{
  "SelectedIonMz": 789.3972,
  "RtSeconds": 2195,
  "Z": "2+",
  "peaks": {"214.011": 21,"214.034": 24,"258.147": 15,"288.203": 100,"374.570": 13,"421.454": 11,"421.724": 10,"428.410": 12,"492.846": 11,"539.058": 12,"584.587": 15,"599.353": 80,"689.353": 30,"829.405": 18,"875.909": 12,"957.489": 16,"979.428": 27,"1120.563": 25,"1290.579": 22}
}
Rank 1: AEGK[Lactyl]YKDDPVDLR
Certainty: 75%
Close rivals: something else (confidence 25%)
Matched peaks:
GK[Lactyl] internal: 258.147
y2: 288.203
y5: 599.353
y11++: 689.353
y7: 829.405
y8: 957.489
b8: 979.428
y9: 1120.563
b11: 1290.579

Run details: The origin of the sample is Homo sapiens. The study asks whether the sirtuins SIRT1 and SIRT3 remove lysine lactylation (Kla) and which proteins they target. Proteins from wild-type, SIRT1 knockout and SIRT3 knockout HepG2 cells were digested, and lactylated or acetylated peptides were enriched with pan-specific antibodies and quantified. Protease: trypsin. Fragmentation was carried out by HCD, with Q Exactive HF as the instrument.